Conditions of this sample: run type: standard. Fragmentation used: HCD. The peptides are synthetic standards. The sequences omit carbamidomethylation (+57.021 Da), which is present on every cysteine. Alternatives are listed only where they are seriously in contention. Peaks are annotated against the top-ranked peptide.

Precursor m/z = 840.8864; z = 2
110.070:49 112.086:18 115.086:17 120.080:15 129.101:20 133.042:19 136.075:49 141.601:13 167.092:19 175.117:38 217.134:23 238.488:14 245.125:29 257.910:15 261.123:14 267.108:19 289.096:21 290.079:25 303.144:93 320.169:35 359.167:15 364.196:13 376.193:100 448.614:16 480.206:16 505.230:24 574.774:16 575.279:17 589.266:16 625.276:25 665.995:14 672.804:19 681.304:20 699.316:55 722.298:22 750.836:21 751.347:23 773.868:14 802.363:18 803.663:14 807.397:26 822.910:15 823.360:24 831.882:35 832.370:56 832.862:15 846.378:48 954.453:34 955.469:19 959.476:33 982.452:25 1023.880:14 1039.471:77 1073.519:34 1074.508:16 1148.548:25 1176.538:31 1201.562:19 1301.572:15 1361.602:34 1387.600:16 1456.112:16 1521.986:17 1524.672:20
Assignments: 175.117 [y1 +R] | 376.193 [y4 +GGS] | 505.230 [y5 +E] | 699.316 [y7 +GH] | 846.378 [y8 +F] | 959.476 [y9 +L] | 1073.519 [y10 +N] | 1201.562 [y11 +Q] | 1361.602 [y12 +C] | 681.304 [y12^2] | 320.169 [b2 +YR] | 480.206 [b3 +C] | 722.298 [b5 +QN] | 982.452 [b7 +LF] | 1039.471 [b8 +G] | 1176.538 [b9 +H] | 245.125 [y2-NH3] | 359.167 [y4-NH3] | 625.276 [y6-NH3] | 750.836 [y13-NH3^2] | 303.144 [b2-NH3] | 672.804 [b11-H2O^2] | 954.453 [a7] | 831.882 [precursor-H2O^2] | 832.370 [precursor-NH3^2] | 267.108 [int. HE] | 289.096 [int. CQ] | 110.070 [imm H] | 112.086 [imm R-NH3] | 120.080 [imm F] | 133.042 [imm C(cam)] | 136.075 [imm Y]
What it could be:
#1 YRCQNLFGHEGGSR (confident, 99%)
Modified residues: only the fixed ones
Molecular formula: C70H105N25O22S
Calculated monoisotopic mass: 1679.7587 Da
Error: -0.3 ppm
Share of listed intensity explained: 67%
Measured neutral mass: 1679.758 Da